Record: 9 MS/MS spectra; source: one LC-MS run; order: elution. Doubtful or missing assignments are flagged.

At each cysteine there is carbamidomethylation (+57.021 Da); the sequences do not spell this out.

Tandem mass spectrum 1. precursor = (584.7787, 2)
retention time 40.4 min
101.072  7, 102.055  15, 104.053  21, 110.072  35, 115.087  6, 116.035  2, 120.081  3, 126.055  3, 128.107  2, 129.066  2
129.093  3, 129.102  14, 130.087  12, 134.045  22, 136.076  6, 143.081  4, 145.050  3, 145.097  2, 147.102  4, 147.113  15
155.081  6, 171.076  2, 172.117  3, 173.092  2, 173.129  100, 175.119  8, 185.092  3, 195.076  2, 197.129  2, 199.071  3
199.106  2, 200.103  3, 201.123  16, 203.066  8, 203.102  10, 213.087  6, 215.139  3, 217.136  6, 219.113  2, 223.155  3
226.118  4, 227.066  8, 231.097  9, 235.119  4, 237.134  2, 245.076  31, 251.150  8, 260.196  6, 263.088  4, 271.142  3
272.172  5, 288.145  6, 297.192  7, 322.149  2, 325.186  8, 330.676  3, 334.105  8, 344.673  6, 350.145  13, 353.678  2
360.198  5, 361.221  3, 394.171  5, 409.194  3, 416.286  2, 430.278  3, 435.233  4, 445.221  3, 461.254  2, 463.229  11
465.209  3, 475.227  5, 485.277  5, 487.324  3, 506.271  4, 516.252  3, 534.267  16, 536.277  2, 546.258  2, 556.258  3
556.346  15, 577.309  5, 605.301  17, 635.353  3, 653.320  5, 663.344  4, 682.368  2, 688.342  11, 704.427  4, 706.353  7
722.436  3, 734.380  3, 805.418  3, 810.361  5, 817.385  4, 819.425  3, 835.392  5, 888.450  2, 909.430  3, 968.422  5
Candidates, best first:
1. SLPDHLAATED, probability 98%
Modified residues: none | Molecular formula: C49H77N13O20 | Theoretical neutral mass: 1167.5408 Da | Matched intensity: 43% | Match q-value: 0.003 | Species: Chlamydomonas reinhardtii
Fragment annotation: a2 173.13 | imm. H 110.07 | y2-H2O 245.08 | y1 134.05 | int PDHLAA 605.30 | int PDHLA 534.27 | b2 201.12 | imm. E 102.06 | int PDH 350.15 | int LPDH 463.23 | y9 968.42 | y2 263.09 | b6 663.34 | b7 734.38 | a6 635.35 | b8 805.42 | b9-H2O 888.45 | y1-H2O 116.04

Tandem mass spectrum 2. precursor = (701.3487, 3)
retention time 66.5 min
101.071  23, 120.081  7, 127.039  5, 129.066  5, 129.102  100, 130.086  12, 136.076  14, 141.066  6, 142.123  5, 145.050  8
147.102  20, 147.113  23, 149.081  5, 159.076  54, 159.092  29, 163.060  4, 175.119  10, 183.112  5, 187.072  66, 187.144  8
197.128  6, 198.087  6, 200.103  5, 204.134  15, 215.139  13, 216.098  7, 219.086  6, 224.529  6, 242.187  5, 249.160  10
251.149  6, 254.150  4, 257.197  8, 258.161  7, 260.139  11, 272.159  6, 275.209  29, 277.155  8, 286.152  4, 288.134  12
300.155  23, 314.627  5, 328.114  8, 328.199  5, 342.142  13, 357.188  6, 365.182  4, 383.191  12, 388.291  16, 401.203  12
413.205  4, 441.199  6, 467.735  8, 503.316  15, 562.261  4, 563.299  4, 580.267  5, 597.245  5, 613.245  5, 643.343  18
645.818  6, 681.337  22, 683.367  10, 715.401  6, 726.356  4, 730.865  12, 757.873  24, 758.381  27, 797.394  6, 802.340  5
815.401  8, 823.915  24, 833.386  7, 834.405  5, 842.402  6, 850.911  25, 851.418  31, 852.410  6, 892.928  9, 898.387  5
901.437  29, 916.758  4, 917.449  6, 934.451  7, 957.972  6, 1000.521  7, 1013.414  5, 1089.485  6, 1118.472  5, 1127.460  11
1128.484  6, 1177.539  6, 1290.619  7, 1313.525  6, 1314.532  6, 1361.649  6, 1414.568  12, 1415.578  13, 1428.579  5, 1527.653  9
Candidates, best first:
1. DALTWNDERPSTPDDIKK at M+1, probability 99%
Modified residues: none | Molecular formula: C90H141N25O33 | Theoretical neutral mass: 2100.0124 Da | Matched intensity: 52% | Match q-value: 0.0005 | Species: Chlamydomonas reinhardtii
Fragment annotation: y1-H2O 129.10 | b2 187.07 | a2 159.08 | y14++ 13C 851.42 | imm. W 159.09 | y15++ 901.44 | y2 275.21 | y13++ 13C 758.38 | y14++ 850.91 | y13++ 757.87 | y1 147.11 | b3 300.16 | y11++ 643.34 | y3 388.29 | y4 503.32 | y1-NH3 130.09 | b4-H2O 383.19 | b4 401.20 | y15-NH3++ 892.93 | int PDD 328.11 | y2-H2O 257.20 | y9 1000.52 | y14-NH3++ 842.40 | y6 715.40 | y16++ 957.97 | int PDDI 441.20 | a3 272.16 | int PSTPDD 613.25

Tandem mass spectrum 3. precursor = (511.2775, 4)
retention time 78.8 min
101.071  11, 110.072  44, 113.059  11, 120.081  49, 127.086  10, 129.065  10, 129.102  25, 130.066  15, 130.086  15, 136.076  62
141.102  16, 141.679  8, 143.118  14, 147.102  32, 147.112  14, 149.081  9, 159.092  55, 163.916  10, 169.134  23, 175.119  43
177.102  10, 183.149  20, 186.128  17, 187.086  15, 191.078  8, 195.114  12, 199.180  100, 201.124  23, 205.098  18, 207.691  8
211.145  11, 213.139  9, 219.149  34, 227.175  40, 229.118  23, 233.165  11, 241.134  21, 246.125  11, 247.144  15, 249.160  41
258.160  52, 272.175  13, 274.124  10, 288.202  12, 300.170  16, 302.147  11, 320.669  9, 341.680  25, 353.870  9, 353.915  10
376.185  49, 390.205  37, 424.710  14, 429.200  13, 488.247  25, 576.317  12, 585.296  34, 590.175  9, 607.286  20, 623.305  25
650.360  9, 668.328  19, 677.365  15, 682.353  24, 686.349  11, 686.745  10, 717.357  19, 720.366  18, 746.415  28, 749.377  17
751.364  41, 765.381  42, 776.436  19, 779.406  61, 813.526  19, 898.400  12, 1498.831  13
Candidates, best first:
1. LLWVPPHGPHQPPPPTDR at M+1, probability 90%
Modified residues: none | Molecular formula: C96H141N27O23 | Theoretical neutral mass: 2040.0694 Da | Matched intensity: 35% | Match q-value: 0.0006 | Species: Chlamydomonas reinhardtii
Fragment annotation: a2 199.18 | y7 779.41 | imm. W 159.09 | imm. H 110.07 | y1 175.12 | y14++ 765.38 | b2 227.18 | y7++ 390.21 | y5 585.30 | int PPHGPH 623.31 | y4 488.25 | y6++ 341.68 | y6 682.35 | y12++ 668.33 | int HGPH 429.20 | imm. Q 101.07

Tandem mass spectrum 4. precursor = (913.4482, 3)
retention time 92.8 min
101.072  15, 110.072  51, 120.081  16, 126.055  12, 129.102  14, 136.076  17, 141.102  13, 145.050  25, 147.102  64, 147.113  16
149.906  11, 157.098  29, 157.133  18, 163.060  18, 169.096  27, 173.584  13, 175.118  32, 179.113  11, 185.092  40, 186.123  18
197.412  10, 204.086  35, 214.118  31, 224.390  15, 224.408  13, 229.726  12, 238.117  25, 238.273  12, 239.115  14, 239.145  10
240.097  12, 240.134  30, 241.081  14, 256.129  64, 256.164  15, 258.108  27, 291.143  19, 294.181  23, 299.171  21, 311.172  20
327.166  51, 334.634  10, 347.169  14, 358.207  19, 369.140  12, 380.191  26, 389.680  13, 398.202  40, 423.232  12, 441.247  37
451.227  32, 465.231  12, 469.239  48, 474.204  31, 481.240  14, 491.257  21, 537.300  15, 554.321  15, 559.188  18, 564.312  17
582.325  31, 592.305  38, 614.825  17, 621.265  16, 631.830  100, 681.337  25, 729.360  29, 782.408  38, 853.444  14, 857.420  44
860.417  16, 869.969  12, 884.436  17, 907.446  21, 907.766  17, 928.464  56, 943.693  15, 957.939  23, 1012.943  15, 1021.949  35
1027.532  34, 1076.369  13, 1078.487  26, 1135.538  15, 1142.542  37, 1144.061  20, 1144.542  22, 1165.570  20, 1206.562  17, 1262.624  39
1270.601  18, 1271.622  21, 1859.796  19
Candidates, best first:
1. SPAAAALLEEQEQEQDVAGAHTGSATR at M+1, probability 90%
Modified residues: none | Molecular formula: C112H181N35O45 | Theoretical neutral mass: 2736.2951 Da | Matched intensity: 45% | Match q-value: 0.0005 | Species: Chlamydomonas reinhardtii
Fragment annotation: b3 256.13 | y10 928.46 | imm. H 110.07 | b4 327.17 | b6 469.24 | y9 857.42 | b5 398.20 | b2 185.09 | y6 592.31 | y12 1142.54 | a6 441.25 | y19++ 1021.95 | y11 1027.53 | y1 175.12 | b6-H2O 451.23 | int AAA 214.12 | b7 582.33 | int PAA 240.13 | a2 157.10 | y7 729.36 | y20++ 1078.49 | b5-H2O 380.19 | b3-H2O 238.12 | y5 491.26 | a4 299.17 | int PAAA 311.17 | y13 1270.60 | b7-H2O 564.31 | y19-H2O++ 1012.94 | imm. Q 101.07 | int AAL 256.16

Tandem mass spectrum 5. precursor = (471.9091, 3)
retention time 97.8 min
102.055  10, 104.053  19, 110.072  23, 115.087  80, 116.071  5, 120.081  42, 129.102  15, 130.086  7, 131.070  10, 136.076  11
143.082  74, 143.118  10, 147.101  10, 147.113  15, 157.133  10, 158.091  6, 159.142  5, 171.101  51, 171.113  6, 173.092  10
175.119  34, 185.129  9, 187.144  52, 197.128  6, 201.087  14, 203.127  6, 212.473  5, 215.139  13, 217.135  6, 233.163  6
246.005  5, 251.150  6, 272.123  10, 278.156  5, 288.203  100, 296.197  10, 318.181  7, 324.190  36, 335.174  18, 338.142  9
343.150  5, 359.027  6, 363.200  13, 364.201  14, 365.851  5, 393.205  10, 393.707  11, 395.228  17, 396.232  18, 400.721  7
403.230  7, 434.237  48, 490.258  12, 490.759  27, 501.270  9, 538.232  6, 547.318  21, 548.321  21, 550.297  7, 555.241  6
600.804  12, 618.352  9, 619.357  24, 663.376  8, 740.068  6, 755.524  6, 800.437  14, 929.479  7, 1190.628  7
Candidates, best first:
1. AAAAEAEHLFDLR, probability 99%
Modified residues: none | Molecular formula: C62H96N18O20 | Theoretical neutral mass: 1412.7048 Da | Matched intensity: 39% | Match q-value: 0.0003 | Species: Chlamydomonas reinhardtii
Fragment annotation: y2 288.20 | a2 115.09 | b2 143.08 | imm. F 120.08 | y1 175.12 | imm. H 110.07 | y6 800.44 | y10++ 600.80 | imm. E 102.06 | int AAE 272.12 | y5 663.38 | y6++ 400.72 | y4 550.30 | y3 403.23 | y7 929.48 | y1-NH3 158.09

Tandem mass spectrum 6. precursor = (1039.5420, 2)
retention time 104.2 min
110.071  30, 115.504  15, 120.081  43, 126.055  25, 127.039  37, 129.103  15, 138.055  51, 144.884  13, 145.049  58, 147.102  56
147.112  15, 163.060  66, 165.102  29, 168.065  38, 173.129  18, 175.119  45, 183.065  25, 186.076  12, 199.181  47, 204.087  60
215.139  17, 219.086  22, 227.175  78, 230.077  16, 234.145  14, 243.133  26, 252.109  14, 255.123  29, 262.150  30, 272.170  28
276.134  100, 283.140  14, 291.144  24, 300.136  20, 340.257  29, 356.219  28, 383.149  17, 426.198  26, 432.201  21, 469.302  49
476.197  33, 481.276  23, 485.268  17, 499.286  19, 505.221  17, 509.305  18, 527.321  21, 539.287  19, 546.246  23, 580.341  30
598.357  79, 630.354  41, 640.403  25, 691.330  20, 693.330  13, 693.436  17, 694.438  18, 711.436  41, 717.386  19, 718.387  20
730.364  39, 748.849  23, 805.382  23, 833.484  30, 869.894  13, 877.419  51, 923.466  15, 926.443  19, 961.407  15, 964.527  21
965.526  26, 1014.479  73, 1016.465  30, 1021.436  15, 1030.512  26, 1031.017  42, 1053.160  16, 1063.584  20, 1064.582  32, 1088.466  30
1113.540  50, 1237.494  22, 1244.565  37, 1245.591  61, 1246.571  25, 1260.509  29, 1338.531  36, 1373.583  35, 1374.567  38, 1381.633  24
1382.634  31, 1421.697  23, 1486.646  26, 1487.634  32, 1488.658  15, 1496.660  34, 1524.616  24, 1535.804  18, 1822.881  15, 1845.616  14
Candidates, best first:
1. LLLEIN[Deamidated]HMVHCSPATVSR, probability 60%
2. LLLEINHMVHCSPATVSR at M+1, probability 25%
Either deamidation, or the instrument picked a heavier isotope.
Fragment annotation (top candidate): b2 227.18 | y9 1014.48 | y8 877.42 | y10 1113.54 | b4 469.30 | a2 199.18 | y1 175.12 | precursor-NH3++ 1031.02 | y6 630.35 | y11 1244.57 | y13 1496.66 | b9 1064.58 | y12 13C 1382.63 | imm. H 110.07 | y2 262.15 | b3 340.26 | int LLE 356.22 | precursor-H2O++ 1030.51 | b8 965.53 | y12 1381.63 | y13++ 748.85 | y14++ 805.38 | y12++ 691.33 | y7 717.39 | y16++ 926.44 | y15++ 869.89

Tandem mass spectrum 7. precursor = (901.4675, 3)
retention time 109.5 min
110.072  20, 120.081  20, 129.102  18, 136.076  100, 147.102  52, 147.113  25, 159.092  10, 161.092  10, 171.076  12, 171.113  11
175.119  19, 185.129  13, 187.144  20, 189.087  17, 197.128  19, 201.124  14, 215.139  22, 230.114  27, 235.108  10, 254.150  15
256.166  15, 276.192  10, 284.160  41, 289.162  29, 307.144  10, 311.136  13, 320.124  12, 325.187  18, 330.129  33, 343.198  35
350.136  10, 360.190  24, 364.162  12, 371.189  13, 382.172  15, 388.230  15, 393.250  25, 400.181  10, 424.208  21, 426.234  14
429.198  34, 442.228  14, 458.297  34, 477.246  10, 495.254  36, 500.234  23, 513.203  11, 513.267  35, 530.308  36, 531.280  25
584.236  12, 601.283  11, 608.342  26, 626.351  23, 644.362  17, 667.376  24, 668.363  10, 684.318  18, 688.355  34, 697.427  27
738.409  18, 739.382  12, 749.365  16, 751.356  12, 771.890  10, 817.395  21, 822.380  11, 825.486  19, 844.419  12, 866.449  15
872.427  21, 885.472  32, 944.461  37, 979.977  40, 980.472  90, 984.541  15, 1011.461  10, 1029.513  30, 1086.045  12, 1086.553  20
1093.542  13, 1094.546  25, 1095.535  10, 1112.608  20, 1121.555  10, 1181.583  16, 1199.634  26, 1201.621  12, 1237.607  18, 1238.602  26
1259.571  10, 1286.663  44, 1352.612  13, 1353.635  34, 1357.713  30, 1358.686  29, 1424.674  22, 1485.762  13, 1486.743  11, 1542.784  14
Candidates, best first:
1. STLSAALVASGGGSGGAASSGAVFAHHFVK at M+1, probability 99%
Modified residues: none | Molecular formula: C118H185N35O38 | Theoretical neutral mass: 2700.3620 Da | Matched intensity: 44% | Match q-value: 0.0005 | Species: Chlamydomonas reinhardtii
Fragment annotation: y22++ 13C 980.47 | y12 1286.66 | b3-H2O 284.16 | y22++ 979.98 | y21++ 944.46 | y4 530.31 | b6-H2O 513.27 | int LSAA 343.20 | y7 885.47 | y13 1357.71 | y23++ 1029.51 | int SAA 230.11 | y11 1199.63 | b6 531.28 | y1 147.11 | y3 393.25 | y5 667.38 | b7-H2O 626.35 | y19++ 872.43 | y10 1112.61 | imm. H 110.07 | y24++ 13C 1086.55 | imm. F 120.08 | y3++ 197.13 | y1-H2O 129.10 | y6 738.41 | b2 189.09 | b7 644.36 | int AAL 256.17 | y8 984.54 | y16 1542.78 | b5-H2O 442.23 | b4-H2O 371.19 | y15 1485.76 | b2-H2O 171.08 | y24++ 1086.05 | a2 161.09 | y16++ 771.89

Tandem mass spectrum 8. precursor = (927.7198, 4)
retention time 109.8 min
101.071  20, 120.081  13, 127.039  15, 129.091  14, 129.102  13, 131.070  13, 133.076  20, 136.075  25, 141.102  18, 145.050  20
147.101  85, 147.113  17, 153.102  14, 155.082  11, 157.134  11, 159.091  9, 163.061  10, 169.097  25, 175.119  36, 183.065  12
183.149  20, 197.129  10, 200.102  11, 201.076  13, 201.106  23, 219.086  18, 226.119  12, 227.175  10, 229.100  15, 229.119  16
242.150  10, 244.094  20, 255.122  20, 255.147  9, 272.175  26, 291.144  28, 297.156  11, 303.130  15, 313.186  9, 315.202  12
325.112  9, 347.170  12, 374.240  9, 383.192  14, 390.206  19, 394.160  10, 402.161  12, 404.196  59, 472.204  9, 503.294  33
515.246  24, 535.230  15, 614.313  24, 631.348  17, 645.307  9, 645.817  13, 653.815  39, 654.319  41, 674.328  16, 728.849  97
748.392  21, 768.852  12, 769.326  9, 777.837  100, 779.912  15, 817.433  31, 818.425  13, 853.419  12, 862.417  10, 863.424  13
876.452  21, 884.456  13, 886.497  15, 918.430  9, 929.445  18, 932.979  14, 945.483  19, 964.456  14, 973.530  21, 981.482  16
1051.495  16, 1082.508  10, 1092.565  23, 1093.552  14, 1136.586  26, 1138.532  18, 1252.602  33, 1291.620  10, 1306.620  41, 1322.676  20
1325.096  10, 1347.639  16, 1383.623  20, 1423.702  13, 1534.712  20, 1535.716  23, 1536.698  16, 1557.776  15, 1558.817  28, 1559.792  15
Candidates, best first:
1. VDSAQLPGAAGASNARPPTAAGPIPMPASSTDSSALSQR at M+3, probability 85%
2. VDSAQLPGAAGASN[Deamidated]ARPPTAAGPIPMPASSTDSSALSQR at M+2, probability 5%
Either deamidation, or the instrument picked a heavier isotope.
Modified residues: none | Molecular formula: C154H254N48O56S | Theoretical neutral mass: 3703.8224 Da | Matched intensity: 20% | Species: Chlamydomonas reinhardtii
Fragment annotation (top candidate): y13 1306.62 | y13++ 13C 654.32 | y13++ 653.82 | y1 175.12 | y4 503.29 | b6 614.31 | y15 13C 1535.72 | y7 748.39 | imm. Q 101.07 | y15 1534.71 | y3 390.21 | y11 1138.53 | y10 1051.50 | y9 964.46 | y8 863.42 | y13-NH3++ 645.31

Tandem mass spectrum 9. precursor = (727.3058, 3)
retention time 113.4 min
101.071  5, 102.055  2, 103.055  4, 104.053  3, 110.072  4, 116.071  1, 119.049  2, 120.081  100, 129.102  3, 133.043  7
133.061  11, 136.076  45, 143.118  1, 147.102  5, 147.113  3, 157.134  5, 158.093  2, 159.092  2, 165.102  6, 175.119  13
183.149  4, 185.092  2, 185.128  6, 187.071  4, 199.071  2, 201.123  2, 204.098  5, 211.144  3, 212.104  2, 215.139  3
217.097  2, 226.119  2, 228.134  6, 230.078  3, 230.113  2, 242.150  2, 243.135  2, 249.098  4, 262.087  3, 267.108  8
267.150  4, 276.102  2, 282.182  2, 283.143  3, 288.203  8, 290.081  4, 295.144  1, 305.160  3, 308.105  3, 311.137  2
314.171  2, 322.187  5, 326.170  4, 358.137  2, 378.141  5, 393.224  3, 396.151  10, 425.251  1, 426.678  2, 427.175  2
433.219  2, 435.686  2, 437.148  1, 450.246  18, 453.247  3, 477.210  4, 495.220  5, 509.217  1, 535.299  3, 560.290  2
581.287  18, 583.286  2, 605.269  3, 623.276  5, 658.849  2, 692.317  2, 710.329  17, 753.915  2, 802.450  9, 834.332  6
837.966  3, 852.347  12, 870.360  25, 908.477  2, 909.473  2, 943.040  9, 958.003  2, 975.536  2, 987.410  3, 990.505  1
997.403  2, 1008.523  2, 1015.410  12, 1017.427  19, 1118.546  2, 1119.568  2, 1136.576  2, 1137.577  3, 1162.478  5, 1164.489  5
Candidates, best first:
1. EHEVQGGDYFFCEMGAFR at M+1, probability 99%
Modified residues: only the fixed ones | Molecular formula: C96H131N25O30S2 | Theoretical neutral mass: 2177.8935 Da | Matched intensity: 72% | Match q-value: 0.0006 | Species: Chlamydomonas reinhardtii
Fragment annotation: imm. F 120.08 | imm. Y 136.08 | y7 870.36 | y8 1017.43 | y4 450.25 | y5 581.29 | y6 710.33 | y1 175.12 | b9 1015.41 | b8 852.35 | b3 396.15 | b2 267.11 | imm. C(cam) 133.04 | b8-H2O 834.33 | int VQ 228.13 | b4 495.22 | b10 1162.48 | imm. Q 101.07 | y9 1164.49 | b5 623.28 | b3-H2O 378.14 | y2 322.19 | b2-H2O 249.10 | imm. H 110.07 | int FF-CO 267.15 | b4-H2O 477.21 | int CE 290.08 | y2-NH3 305.16 | b5-H2O 605.27 | int YF-CO 283.14 | int FC 308.11 | int GGD 230.08 | a9 987.41 | imm. M 104.05 | y3 393.22 | int CE-CO 262.09 | y1-NH3 158.09 | b8++ 426.68 | y6-H2O 692.32 | a1 102.06 | b9-H2O 997.40 | int QGGD 358.14 | y4-NH3 433.22 | int YF 311.14 | y7++ 435.69 | y8++ 509.22 | int FCE 437.15 | int FF 295.14

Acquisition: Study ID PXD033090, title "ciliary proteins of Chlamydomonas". The biological material was derived from Chlamydomonas reinhardtii. Peptides were produced with trypsin as the protease. MS instrument: Q Exactive HF | fragmentation: HCD.